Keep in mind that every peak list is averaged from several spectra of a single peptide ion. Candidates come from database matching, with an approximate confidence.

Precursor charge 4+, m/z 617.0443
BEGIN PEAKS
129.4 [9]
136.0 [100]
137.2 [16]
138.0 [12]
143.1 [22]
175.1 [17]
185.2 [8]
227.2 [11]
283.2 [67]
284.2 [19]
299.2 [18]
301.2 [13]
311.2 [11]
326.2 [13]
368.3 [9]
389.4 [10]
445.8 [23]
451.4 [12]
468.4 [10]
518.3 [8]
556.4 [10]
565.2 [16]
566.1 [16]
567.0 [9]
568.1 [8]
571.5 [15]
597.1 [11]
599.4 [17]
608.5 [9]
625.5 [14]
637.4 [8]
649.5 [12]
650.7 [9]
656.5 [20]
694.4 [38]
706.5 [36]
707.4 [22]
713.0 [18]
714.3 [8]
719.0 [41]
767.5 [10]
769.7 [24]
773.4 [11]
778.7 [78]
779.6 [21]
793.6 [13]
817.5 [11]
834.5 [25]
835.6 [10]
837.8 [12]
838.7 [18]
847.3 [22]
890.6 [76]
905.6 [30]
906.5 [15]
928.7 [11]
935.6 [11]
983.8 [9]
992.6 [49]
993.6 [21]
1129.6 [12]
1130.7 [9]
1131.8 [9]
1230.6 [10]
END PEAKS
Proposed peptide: FYGLQ(deam)YHPEVTHSAQGMETLR
ID confidence: probable, 85%
Other possibilities: FYGLQYHPEVTHSAQ(deam)GMETLR - outside chance, 10%
Modifications: deamidation on Q5
Monoisotopic mass: 2464.1481 Da
Residues whose order the peaks leave open: F1-Y2, L4-Q5, P8-V10, T19-L20
Peak labels (top candidate): 136.0 imm. Y, 175.1 y1, 283.2 a2, 311.2 b2, 368.3 b3, 389.4 y3, 518.3 y4, 565.2 y10²⁺ or y15³⁺, 649.5 y5, 706.5 y6, 719.0 y19³⁺, 769.7 y14-H2O²⁺, 773.4 b6, 778.7 y14²⁺, 817.5 y7-NH3, 834.5 y7, 835.6 y7 13C, 847.3 y15²⁺, 905.6 y8, 906.5 y8 13C, 928.7 y16²⁺, 992.6 y9, 993.6 y9 13C, 1129.6 y10, 1130.7 y10 13C, 1230.6 y11

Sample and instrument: This one is from Zea mays. Acquired with HCD fragmentation. Fragment m/z values are accurate only to about 0.5.